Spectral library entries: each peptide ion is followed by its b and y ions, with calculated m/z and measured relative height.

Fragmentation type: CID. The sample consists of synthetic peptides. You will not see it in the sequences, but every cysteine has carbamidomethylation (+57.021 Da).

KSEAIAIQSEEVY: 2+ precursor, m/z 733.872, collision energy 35
BEGIN PEAKS
#1 216.134=1 = b2
#2 281.150=6 = y2
#3 345.177=2 = b3
#4 357.213=1 = b7(2+)
#5 410.192=2 = y3
#6 416.214=5 = b4
#7 421.243=1 = b8(2+)
#8 464.759=1 = b9(2+)
#9 529.280=46 = b10(2+)
#10 529.298=46 = b5
#11 539.235=2 = y4
#12 593.801=41 = b11(2+)
#13 600.335=23 = b6
#14 626.267=8 = y5
#15 643.335=100 = b12(2+)
#16 713.419=59 = b7
#17 754.325=33 = y6
#18 841.478=25 = b8
#19 867.409=13 = y7
#20 928.510=5 = b9
#21 938.447=25 = y8
#22 1051.531=4 = y9
#23 1057.552=11 = b10
#24 1122.568=2 = y10
#25 1186.595=28 = b11
#26 1251.610=1 = y11
#27 1285.663=8 = b12
#28 1338.642=1 = y12
END PEAKS

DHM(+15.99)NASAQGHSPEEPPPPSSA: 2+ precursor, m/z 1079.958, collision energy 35
BEGIN PEAKS
#1 361.172=1 = y4
#2 400.129=1 = b3
#3 458.225=20 = y5
#4 555.277=21 = y6
#5 585.209=3 = b5
#6 616.283=1 = y12(2+)
#7 652.330=89 = y7
#8 672.241=2 = b6
#9 743.278=2 = b7
#10 754.297=1 = b14(2+)
#11 781.373=3 = y8
#12 802.823=3 = b15(2+)
#13 823.376=1 = y17(2+)
#14 851.350=4 = b16(2+)
#15 871.336=6 = b8
#16 899.876=9 = b17(2+)
#17 928.358=1 = b9
#18 948.402=1 = b18(2+)
#19 953.915=1 = y19(2+)
#20 991.919=7 = b19(2+)
#21 1007.468=14 = y10
#22 1022.445=13 = y20(2+)
#23 1035.435=8 = b20(2+)
#24 1065.417=6 = b10
#25 1094.500=3 = y11
#26 1152.449=13 = b11
#27 1231.559=2 = y12
#28 1288.580=7 = y13
#29 1378.544=5 = b13
#30 1416.639=2 = y14
#31 1487.676=1 = y15
#32 1507.587=100 = b14
#33 1574.708=4 = y16
#34 1604.639=13 = b15
#35 1645.745=1 = y17
#36 1701.692=6 = b16
#37 1759.788=6 = y18
#38 1798.745=1 = b17
#39 1906.824=2 = y19
END PEAKS

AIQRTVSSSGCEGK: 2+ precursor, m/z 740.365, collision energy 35
BEGIN PEAKS
#1 313.187=3 = b3
#2 333.177=9 = y3
#3 406.166=1 = y8(2+)
#4 422.238=1 = b8(2+)
#5 465.754=1 = b9(2+)
#6 469.288=15 = b4
#7 493.208=11 = y4
#8 494.265=3 = b10(2+)
#9 506.224=1 = y10(2+)
#10 550.229=33 = y5
#11 570.336=14 = b5
#12 574.280=1 = b11(2+)
#13 584.275=7 = y11(2+)
#14 637.261=31 = y6
#15 648.304=29 = y12(2+)
#16 667.312=2 = b13(2+)
#17 669.404=71 = b6
#18 704.846=8 = y13(2+)
#19 724.293=41 = y7
#20 756.436=36 = b7
#21 811.325=84 = y8
#22 843.468=31 = b8
#23 910.393=16 = y9
#24 930.500=30 = b9
#25 987.522=32 = b10
#26 1011.441=28 = y10
#27 1147.552=39 = b11
#28 1167.542=7 = y11
#29 1276.595=100 = b12
#30 1295.601=6 = y12
#31 1333.616=39 = b13
END PEAKS

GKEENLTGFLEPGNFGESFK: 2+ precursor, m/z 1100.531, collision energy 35
BEGIN PEAKS
#1 315.166=1 = b3
#2 381.213=2 = y3
#3 444.209=1 = b4
#4 510.256=1 = y4
#5 545.282=1 = b10(2+)
#6 556.256=1 = y10(2+)
#7 558.252=1 = b5
#8 567.277=5 = y5
#9 658.330=1 = b12(2+)
#10 671.336=4 = b6
#11 686.333=1 = y12(2+)
#12 714.346=5 = y6
#13 765.367=1 = y14(2+)
#14 772.384=4 = b7
#15 817.396=1 = b15(2+)
#16 828.389=3 = y7
#17 829.405=4 = b8
#18 878.931=1 = y16(2+)
#19 885.410=4 = y8
#20 910.429=1 = b17(2+)
#21 943.452=1 = y17(2+)
#22 953.945=1 = b18(2+)
#23 976.473=8 = b9
#24 982.463=100 = y9
#25 1007.973=1 = y18(2+)
#26 1027.479=3 = b19(2+)
#27 1089.557=6 = b10
#28 1111.505=10 = y10
#29 1218.600=51 = b11
#30 1224.589=17 = y11
#31 1315.653=1 = b12
#32 1371.658=7 = y12
#33 1372.674=7 = b13
#34 1428.679=20 = y13
#35 1486.717=3 = b14
#36 1529.727=14 = y14
#37 1633.786=2 = b15
#38 1642.811=3 = y15
#39 1690.807=1 = b16
#40 1756.854=2 = y16
#41 1819.850=2 = b17
#42 1885.897=1 = y17
#43 1906.882=1 = b18
END PEAKS

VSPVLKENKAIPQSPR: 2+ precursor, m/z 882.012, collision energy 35
BEGIN PEAKS
#1 272.172=1 = y2
#2 284.160=1 = b3
#3 359.204=2 = y3
#4 383.229=2 = b4
#5 434.250=1 = b8(2+)
#6 487.262=1 = y4
#7 496.313=4 = b5
#8 498.298=1 = b9(2+)
#9 505.791=1 = y9(2+)
#10 570.312=1 = y10(2+)
#11 584.315=100 = y5
#12 590.358=1 = b11(2+)
#13 624.408=1 = b6
#14 634.359=3 = y11(2+)
#15 690.902=8 = y12(2+)
#16 697.399=15 = y6
#17 702.914=1 = b13(2+)
#18 740.436=1 = y13(2+)
#19 746.430=1 = b14(2+)
#20 753.451=6 = b7
#21 768.436=24 = y7
#22 788.962=31 = y14(2+)
#23 832.478=7 = y15(2+)
#24 867.493=9 = b8
#25 896.531=7 = y8
#26 995.588=7 = b9
#27 1010.574=18 = y9
#28 1066.625=7 = b10
#29 1139.617=26 = y10
#30 1179.710=61 = b11
#31 1267.712=14 = y11
#32 1276.762=1 = b12
#33 1380.796=5 = y12
#34 1404.821=2 = b13
#35 1479.864=1 = y13
#36 1491.853=2 = b14
#37 1576.917=1 = y14
#38 1588.906=1 = b15
END PEAKS

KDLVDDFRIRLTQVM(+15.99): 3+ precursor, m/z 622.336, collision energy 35
BEGIN PEAKS
#1 244.129=1 = b2
#2 265.122=1 = y2
#3 286.158=1 = b5(2+)
#4 343.671=1 = b6(2+)
#5 357.213=1 = b3
#6 382.210=1 = y6(2+)
#7 393.180=1 = y3
#8 417.206=1 = b7(2+)
#9 456.282=1 = b4
#10 494.228=1 = y4
#11 495.256=1 = b8(2+)
#12 516.803=1 = y8(2+)
#13 571.309=3 = b5
#14 590.337=100 = y9(2+)
#15 607.312=2 = y5
#16 647.850=7 = y10(2+)
#17 686.336=24 = b6
#18 686.391=24 = b11(2+)
#19 705.364=4 = y11(2+)
#20 736.915=1 = b12(2+)
#21 754.898=6 = y12(2+)
#22 763.413=1 = y6
#23 800.944=2 = b13(2+)
#24 811.440=17 = y13(2+)
#25 833.404=1 = b7
#26 850.478=12 = b14(2+)
#27 868.954=55 = y14(2+)
#28 876.497=1 = y7
#29 1032.598=1 = y8
#30 1102.589=1 = b9
END PEAKS

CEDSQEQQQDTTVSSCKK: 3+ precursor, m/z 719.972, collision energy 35
BEGIN PEAKS
#1 275.208=1 = y2
#2 290.081=12 = b2
#3 305.155=1 = y5(2+)
#4 405.107=8 = b3
#5 405.213=8 = y7(2+)
#6 435.238=4 = y3
#7 455.737=8 = y8(2+)
#8 492.139=3 = b4
#9 513.250=6 = y9(2+)
#10 522.270=4 = y4
#11 577.280=7 = y10(2+)
#12 609.302=12 = y5
#13 620.198=6 = b5
#14 641.309=4 = y11(2+)
#15 705.338=22 = y12(2+)
#16 708.371=54 = y6
#17 749.241=1 = b6
#18 769.859=21 = y13(2+)
#19 809.419=12 = y7
#20 833.889=5 = y14(2+)
#21 877.405=28 = y15(2+)
#22 910.466=8 = y8
#23 934.918=100 = y16(2+)
#24 1005.358=1 = b8
#25 1006.402=3 = b17(2+)
#26 1025.493=8 = y9
#27 1133.416=1 = b9
#28 1153.552=1 = y10
#29 1281.610=1 = y11
#30 1538.712=1 = y13
END PEAKS

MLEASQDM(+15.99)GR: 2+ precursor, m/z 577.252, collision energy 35
BEGIN PEAKS
#1 175.119=1 = y1
#2 232.140=8 = y2
#3 245.132=40 = b2
#4 355.150=6 = y6(2+)
#5 374.174=39 = b3
#6 379.176=14 = y3
#7 390.669=1 = y7(2+)
#8 445.212=32 = b4
#9 455.190=26 = y8(2+)
#10 494.203=35 = y4
#11 511.732=21 = y9(2+)
#12 532.244=10 = b5
#13 622.261=30 = y5
#14 660.302=10 = b6
#15 709.293=88 = y6
#16 775.329=8 = b7
#17 780.331=90 = y7
#18 909.373=100 = y8
#19 922.365=5 = b8
#20 979.386=2 = b9
#21 1022.457=5 = y9
END PEAKS

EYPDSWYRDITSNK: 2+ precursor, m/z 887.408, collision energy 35
BEGIN PEAKS
#1 261.156=1 = y2
#2 293.113=1 = b2
#3 348.188=6 = y3
#4 390.166=1 = b3
#5 417.227=1 = y7(2+)
#6 449.235=8 = y4
#7 498.759=1 = y8(2+)
#8 505.193=1 = b4
#9 562.320=14 = y5
#10 592.225=1 = b5
#11 606.751=1 = b9(2+)
#12 635.315=56 = y10(2+)
#13 663.293=1 = b10(2+)
#14 677.346=5 = y6
#15 692.828=2 = y11(2+)
#16 713.817=2 = b11(2+)
#17 741.355=100 = y12(2+)
#18 757.333=2 = b12(2+)
#19 778.304=2 = b6
#20 814.355=5 = b13(2+)
#21 822.886=32 = y13(2+)
#22 833.448=4 = y7
#23 941.368=1 = b7
#24 996.511=9 = y8
#25 1097.469=4 = b8
#26 1182.590=3 = y9
#27 1212.496=16 = b9
#28 1269.622=11 = y10
#29 1325.580=8 = b10
#30 1384.649=2 = y11
#31 1426.627=6 = b11
#32 1481.702=5 = y12
#33 1513.659=3 = b12
#34 1627.702=4 = b13
#35 1644.765=1 = y13
END PEAKS

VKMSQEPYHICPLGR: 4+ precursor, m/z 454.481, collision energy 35
BEGIN PEAKS
#1 173.116=1 = y3(2+)
#2 175.119=1 = y1
#3 180.109=1 = b3(2+)
#4 221.642=3 = y4(2+)
#5 228.171=4 = b2
#6 232.140=4 = y2
#7 284.822=1 = y7(3+)
#8 287.655=3 = b5(2+)
#9 301.658=1 = y5(2+)
#10 339.176=1 = y8(3+)
#11 345.224=2 = y3
#12 352.176=16 = b6(2+)
#13 358.200=2 = y6(2+)
#14 359.211=1 = b3
#15 371.527=23 = y9(3+)
#16 400.702=1 = b7(2+)
#17 405.206=2 = b10(3+)
#18 426.729=5 = y7(2+)
#19 442.277=14 = y4
#20 446.243=40 = b4
#21 458.550=1 = b11(3+)
#22 482.234=1 = b8(2+)
#23 486.238=2 = y12(3+)
#24 508.261=4 = y8(2+)
#25 529.918=14 = y13(3+)
#26 550.763=3 = b9(2+)
#27 556.787=100 = y9(2+)
#28 572.617=32 = y14(3+)
#29 574.302=4 = b5
#30 602.308=3 = y5
#31 607.305=2 = b10(2+)
#32 621.308=13 = y10(2+)
#33 685.338=2 = y11(2+)
#34 687.321=8 = b11(2+)
#35 703.344=4 = b6
#36 715.392=1 = y6
#37 728.854=1 = y12(2+)
#38 735.847=1 = b12(2+)
#39 794.374=1 = y13(2+)
#40 800.397=1 = b7
#41 820.900=1 = b14(2+)
#42 852.451=1 = y7
#43 858.421=1 = y14(2+)
#44 1015.514=1 = y8
#45 1100.519=1 = b9
END PEAKS